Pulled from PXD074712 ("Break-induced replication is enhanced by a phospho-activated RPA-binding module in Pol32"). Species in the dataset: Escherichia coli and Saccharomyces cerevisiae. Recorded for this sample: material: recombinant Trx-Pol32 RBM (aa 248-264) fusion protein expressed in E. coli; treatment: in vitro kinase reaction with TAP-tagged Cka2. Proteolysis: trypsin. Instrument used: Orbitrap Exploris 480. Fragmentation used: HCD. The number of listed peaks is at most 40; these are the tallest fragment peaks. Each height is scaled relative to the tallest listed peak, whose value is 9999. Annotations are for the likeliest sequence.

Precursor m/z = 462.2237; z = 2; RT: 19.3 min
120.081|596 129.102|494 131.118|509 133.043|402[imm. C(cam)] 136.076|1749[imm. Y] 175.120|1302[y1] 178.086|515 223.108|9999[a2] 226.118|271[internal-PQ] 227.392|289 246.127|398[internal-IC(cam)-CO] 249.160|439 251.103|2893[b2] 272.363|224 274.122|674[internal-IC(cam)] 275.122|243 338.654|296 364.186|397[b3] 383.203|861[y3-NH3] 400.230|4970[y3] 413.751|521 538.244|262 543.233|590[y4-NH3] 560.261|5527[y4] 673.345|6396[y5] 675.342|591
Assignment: SYIC(cam)PQR (95%)
PTMs: carbamidomethylation on C4; Molecular formula: C39H62N12O12S; Precursor mass error: -0.3 ppm; Explained intensity: 88%; Protein: 23S rRNA (guanine(745)-N(1))-methyltransferase (rlmA, P36999); Protein positions: 18-24; Observed mass: 922.433 Da; Specificity: one end was not made by the enzyme; Order taken from the database: S1-Y2, P5-Q6